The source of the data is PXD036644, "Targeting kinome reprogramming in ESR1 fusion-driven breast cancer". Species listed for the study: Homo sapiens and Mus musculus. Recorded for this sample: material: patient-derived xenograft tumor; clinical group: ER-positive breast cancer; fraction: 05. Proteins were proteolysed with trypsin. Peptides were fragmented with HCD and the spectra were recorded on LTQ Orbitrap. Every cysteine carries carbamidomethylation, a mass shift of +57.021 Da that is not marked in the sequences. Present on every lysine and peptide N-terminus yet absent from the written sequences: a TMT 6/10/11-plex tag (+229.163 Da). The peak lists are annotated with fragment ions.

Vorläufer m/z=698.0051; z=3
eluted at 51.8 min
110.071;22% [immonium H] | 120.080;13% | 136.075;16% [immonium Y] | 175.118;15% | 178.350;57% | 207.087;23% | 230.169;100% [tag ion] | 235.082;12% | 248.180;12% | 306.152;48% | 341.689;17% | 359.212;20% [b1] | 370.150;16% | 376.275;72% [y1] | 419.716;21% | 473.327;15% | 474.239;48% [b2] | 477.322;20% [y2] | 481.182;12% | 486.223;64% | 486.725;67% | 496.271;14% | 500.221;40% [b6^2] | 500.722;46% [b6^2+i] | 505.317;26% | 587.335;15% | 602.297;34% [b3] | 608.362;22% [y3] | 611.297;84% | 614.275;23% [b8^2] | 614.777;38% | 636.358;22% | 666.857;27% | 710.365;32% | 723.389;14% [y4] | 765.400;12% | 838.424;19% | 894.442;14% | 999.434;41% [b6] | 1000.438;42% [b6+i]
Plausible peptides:
* EDQYD[Dehydrated]HLDAADMTK | high, 85%
* none of these | very low, 15%
Error: -2.4 ppm; Share of listed intensity explained: 44%; Bond coverage: 9 of 13; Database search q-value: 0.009; From protein: Heat shock 70 kDa protein 4 (HSPA4, P34932); Residues: 720-733